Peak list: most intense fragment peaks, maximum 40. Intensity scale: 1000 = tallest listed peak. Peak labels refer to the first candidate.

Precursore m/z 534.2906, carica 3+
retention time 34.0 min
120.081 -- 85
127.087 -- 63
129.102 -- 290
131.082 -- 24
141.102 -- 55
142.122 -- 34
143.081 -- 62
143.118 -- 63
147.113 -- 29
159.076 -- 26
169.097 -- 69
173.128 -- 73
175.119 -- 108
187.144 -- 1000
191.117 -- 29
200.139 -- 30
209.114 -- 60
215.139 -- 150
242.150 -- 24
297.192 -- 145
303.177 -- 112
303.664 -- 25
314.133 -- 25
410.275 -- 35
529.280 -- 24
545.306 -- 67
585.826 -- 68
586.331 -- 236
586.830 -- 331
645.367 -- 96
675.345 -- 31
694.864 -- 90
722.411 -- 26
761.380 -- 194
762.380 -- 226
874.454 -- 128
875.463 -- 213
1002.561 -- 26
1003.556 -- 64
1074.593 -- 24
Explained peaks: y1 (175.119), y2 (303.177), y4 (545.306), y6 (761.380), y7 (874.454), y8 (1002.561), y10^2+ (585.826), b2 (215.139), a2 (187.144), int(PA-CO) (141.102), int(PA) (169.097), int(AK) (200.139), int(PAK) (297.192), int(TDP) (314.133), int(PAKI) (410.275)
Putative peptide: TITDPAKISEIEQR
ID confidence: 99%
Modified residues: none | Precursor error: +2.0 ppm | Bonds covered: 8 of 13

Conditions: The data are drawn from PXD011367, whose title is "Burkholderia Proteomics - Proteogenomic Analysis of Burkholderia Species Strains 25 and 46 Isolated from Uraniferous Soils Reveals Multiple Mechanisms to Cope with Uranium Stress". Organism: Burkholderia sp. H5.7(2011). The sample: strain: SRS-46; genome: SAMN08567954; material: cells; treatment: untreated (no uranium); dose: 0 µM uranium; time: 1 day; medium: 4 M medium with 0.04% yeast extract. Digest: trypsin. These spectra were measured on Q Exactive.